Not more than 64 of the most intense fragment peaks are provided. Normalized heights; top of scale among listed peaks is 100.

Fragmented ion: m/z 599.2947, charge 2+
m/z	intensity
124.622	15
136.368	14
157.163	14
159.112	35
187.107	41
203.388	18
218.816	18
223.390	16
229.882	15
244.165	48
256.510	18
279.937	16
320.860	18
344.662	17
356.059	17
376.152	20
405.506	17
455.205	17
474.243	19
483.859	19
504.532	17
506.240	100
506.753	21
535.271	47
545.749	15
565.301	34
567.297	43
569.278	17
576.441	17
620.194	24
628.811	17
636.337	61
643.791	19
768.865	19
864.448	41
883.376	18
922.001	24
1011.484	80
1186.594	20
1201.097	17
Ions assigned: 244.165: y2, 565.301: y5, 636.337: y6, 864.448: y7, 1011.484: y8, 506.240: y8++, 187.107: b2, 474.243: y8-CH4SO++, 159.112: a2, 567.297: precursor-CH4SO++, 376.152: internal-M[+15.9949]K[+100.0160]
Proposed peptide: SVM[+15.9949]K[+100.0160]AGTYPK
Estimated probability: 90%
Elemental formula: C52H84N12O18S
Calculated monoisotopic mass: 1196.5747 Da
Share of listed intensity explained: 49%
Cleavages seen: 5 of 9
Species: Saccharomyces cerevisiae
Stretches of unproven order: S1-V2, G6-Y8, P9-K10

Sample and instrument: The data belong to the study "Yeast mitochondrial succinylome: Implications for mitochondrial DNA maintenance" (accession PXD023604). Species of origin: Saccharomyces cerevisiae. Sample conditions: material: mitochondria (mitoplasts); genotype: wild type; extract: anti-succinyllysine enrichment. Enzyme used for proteolysis: trypsin. Acquisition details: instrument LTQ Orbitrap Elite, fragmentation HCD.